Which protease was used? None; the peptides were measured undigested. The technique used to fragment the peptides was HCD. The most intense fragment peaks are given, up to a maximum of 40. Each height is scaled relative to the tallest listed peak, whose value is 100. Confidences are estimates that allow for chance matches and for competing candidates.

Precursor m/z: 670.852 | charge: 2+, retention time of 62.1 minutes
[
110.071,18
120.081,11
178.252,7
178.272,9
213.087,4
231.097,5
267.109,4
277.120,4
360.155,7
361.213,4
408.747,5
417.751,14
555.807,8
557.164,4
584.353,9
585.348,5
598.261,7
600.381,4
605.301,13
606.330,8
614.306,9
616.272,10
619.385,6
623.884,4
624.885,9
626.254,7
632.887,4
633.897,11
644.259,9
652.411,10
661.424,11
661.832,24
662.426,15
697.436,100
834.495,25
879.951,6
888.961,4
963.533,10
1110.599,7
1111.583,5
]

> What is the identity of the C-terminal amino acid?
That is leucine or isoleucine (L/I).

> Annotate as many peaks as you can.
697.436 → y6
834.495 → y7
110.071 → imm. H
417.751 → y7^2
605.301 → b10^2
120.081 → imm. F
616.272 → a5
963.533 → y8
644.259 → b5
555.807 → y9^2
606.330 → y10^2
626.254 → b5-18
360.155 → b3-18
1110.599 → y9
231.097 → b2
213.087 → b2-18
267.109 → int. EH
600.381 → y5
277.120 → int. FE

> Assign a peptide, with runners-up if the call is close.
ETFEHPNVVRL - 0.99

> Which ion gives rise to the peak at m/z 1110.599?
The signal at m/z 1110.599 corresponds to y9, namely the last 9 residues (FEHPNVVRL), charge 1+.

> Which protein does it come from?
Cyclin-dependent kinase 6 (CDK6, Q00534), residues 69 to 79.